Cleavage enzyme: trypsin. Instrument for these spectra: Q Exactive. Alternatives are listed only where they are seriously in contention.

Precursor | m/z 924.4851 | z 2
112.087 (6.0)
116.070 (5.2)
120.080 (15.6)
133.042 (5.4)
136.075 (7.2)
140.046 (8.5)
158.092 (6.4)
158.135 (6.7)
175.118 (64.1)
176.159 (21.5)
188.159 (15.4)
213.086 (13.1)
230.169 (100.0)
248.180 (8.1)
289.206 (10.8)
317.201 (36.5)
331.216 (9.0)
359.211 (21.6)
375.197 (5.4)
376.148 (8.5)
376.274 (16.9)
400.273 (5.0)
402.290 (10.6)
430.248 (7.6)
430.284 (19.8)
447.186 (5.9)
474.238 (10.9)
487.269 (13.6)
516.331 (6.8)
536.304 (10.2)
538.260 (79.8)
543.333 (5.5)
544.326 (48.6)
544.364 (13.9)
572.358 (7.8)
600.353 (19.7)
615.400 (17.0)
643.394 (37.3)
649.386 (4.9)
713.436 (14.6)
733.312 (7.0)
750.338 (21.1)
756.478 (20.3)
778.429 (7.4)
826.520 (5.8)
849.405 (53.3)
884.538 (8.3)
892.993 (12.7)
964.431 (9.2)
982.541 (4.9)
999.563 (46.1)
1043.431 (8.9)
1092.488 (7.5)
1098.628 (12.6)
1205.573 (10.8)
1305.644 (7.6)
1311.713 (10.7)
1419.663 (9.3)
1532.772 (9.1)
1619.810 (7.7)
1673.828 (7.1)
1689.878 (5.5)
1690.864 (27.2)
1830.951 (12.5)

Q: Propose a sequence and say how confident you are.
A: [TMT6plex]-SLNVLQDVPDYAER
Probability: 99%

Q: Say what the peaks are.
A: 175.118 is y1; 375.197 is y3; 538.260 is y4; 750.338 is y6; 849.405 is y7; 964.431 is y8; 1092.488 is y9; 1205.573 is y10; 317.201 is b1; 430.284 is b2; 544.326 is b3; 643.394 is b4; 756.478 is b5; 884.538 is b6; 999.563 is b7; 1098.628 is b8; 158.092 is y1-NH3; 733.312 is y6-NH3; 982.541 is b7-NH3; 289.206 is a1; 402.290 is a2; 516.331 is a3; 615.400 is a4; 213.086 is internal PD; 376.148 is internal PDY; 447.186 is internal PDYA; 112.087 is immonium R-NH3; 136.075 is immonium Y; 230.169 is tag ion